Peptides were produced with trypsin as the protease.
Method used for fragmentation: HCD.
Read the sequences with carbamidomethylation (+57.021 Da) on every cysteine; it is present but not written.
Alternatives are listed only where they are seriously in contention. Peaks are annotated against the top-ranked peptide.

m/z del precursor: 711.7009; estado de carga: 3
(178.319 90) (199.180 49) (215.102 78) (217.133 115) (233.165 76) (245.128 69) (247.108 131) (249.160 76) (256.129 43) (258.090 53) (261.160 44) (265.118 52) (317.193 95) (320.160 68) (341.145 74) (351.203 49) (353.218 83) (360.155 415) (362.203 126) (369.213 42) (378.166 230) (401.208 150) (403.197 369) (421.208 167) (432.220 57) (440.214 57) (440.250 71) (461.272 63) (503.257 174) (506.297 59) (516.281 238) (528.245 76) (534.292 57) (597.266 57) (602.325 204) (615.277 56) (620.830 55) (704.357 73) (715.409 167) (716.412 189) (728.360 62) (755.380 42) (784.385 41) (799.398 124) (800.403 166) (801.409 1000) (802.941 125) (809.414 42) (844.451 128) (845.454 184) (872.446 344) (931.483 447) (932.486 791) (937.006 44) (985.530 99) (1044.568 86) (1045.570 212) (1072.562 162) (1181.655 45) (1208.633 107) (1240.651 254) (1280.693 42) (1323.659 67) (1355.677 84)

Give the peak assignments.
362.203: y3 +SQK, 461.272: y4 +V, 704.357: y6 +NE, 801.409: y7 +P, 401.208: y7^2, 872.446: y8 +A, 985.530: y9 +L, 1072.562: y10 +S, 1240.651: y12 +PA, 620.830: y12^2, 1355.677: y13 +D, 800.403: y15^2 +PF, 320.160: b3 +GVY, 421.208: b4 +T, 534.292: b5 +I, 784.385: y7-17, 403.197: b4-18, 516.281: b5-18, 506.297: a5, 256.129: internal PAS, 341.145: internal PNE, 360.155: internal PFD, 369.213: internal PASL, 440.214: internal PNEV, 440.250: internal PASLA, 528.245: internal PFDPA, 615.277: internal PFDPAS

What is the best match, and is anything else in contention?
GVYTIPFDPASLAPNEVSQK, 99%
Further peaks fit a co-eluting peptide: VDYLSELVADAAR (2+), giving 215.102: b2, 317.193: y3, 378.166: b3, 432.220: y4, 503.257: y5, 602.325: y6, 715.409: y7, 844.451: y8, 931.483: y9, 1044.568: y10